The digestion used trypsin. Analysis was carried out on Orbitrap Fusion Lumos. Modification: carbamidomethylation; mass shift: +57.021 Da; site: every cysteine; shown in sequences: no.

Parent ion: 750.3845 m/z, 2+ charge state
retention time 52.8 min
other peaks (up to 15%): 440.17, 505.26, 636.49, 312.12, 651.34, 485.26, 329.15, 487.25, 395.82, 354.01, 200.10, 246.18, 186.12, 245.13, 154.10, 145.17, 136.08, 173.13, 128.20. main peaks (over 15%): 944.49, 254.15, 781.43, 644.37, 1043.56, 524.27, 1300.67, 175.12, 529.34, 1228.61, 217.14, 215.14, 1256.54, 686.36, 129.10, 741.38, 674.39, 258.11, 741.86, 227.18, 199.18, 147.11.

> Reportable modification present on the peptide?
No, none.

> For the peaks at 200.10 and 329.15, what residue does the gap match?
The step is 129.05; glutamate (E) has residue mass 129.04 and matches it.

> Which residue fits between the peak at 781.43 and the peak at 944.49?
The gap comes to 163.06. The residue that fits is tyrosine (Y), residue mass 163.06.

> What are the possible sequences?
QAEQVYHDALVAR
Match probability: 0.99

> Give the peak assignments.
[(175.12, "y1"), (529.34, "y5"), (644.37, "y6"), (781.43, "y7"), (944.49, "y8"), (1043.56, "y9"), (1300.67, "y11"), (686.36, "y12++"), (200.10, "b2"), (329.15, "b3"), (312.12, "b3-NH3"), (440.17, "b4-NH3"), (741.38, "prec-H2O++"), (741.86, "prec-NH3++"), (258.11, "EQ internal"), (136.08, "imm(Y)")]

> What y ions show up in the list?
y1, y5, y6, y7, y8, y9, y11 and y12.